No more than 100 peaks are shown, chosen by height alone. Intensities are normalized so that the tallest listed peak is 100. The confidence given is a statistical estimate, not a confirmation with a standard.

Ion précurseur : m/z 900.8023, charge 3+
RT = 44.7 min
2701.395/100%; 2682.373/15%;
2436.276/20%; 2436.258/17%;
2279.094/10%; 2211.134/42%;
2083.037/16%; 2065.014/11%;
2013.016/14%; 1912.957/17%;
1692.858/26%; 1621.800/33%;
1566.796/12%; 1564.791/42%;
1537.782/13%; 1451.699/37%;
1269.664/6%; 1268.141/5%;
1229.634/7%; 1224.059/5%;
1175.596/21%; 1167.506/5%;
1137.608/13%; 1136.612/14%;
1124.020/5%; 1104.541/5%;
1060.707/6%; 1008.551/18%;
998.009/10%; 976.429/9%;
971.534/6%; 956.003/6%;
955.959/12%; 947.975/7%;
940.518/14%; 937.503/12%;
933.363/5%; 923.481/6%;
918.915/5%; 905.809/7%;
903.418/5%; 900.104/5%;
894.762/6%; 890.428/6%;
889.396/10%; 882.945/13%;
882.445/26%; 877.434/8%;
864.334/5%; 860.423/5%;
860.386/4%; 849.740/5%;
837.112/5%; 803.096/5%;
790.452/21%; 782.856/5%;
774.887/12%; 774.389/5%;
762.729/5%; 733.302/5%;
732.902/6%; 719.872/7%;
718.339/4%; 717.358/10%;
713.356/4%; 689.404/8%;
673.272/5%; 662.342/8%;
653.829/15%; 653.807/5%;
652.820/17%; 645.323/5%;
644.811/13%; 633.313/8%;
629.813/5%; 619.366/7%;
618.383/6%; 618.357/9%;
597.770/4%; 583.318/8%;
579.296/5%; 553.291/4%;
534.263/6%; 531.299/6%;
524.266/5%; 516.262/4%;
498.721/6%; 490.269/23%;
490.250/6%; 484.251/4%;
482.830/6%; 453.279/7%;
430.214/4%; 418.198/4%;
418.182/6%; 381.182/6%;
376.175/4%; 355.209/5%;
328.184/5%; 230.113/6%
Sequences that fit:
1. QNAQQHVALGQEFLGAAFTAKPGAVF [very high, 99%]
Modified residues: none; Chemical formula: C123H186N34O35; Precursor error: +1.1 ppm; Cleavages seen: 16 of 25; Species: Caulobacter vibrioides
Peak labels: y5 (490.269), y6 (618.357), y7 (689.404), y8 (790.452), y9 (937.503), y10 (1008.551), y12 (1136.612), y24++ (1229.634), b8 (877.434), b10++ (524.266), b11 (1175.596), b12++ (652.820), b13 (1451.699), b14 (1564.791), b15 (1621.800), b16 (1692.858), b17++ (882.445), b20 (2083.037), b21 (2211.134), b24 (2436.258), b25++ (1268.141), y11-H2O++ (531.299), b8-NH3 (860.386), b8-H2O++ (430.214), b11-H2O++ (579.296), b13-H2O++ (717.358), b14-NH3++ (774.389), b19-NH3++ (998.009), b20-H2O (2065.014), y6 13C (619.366), b17++ 13C (882.945), y12 13C (1137.608)

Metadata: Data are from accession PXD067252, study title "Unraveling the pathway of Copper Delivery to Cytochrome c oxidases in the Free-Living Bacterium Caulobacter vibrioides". The sample comes from Caulobacter vibrioides NA1000. Experimental condition: strain: NA1000; material: whole cells. Proteolysis: trypsin. Instrument for these spectra: timsTOF Pro.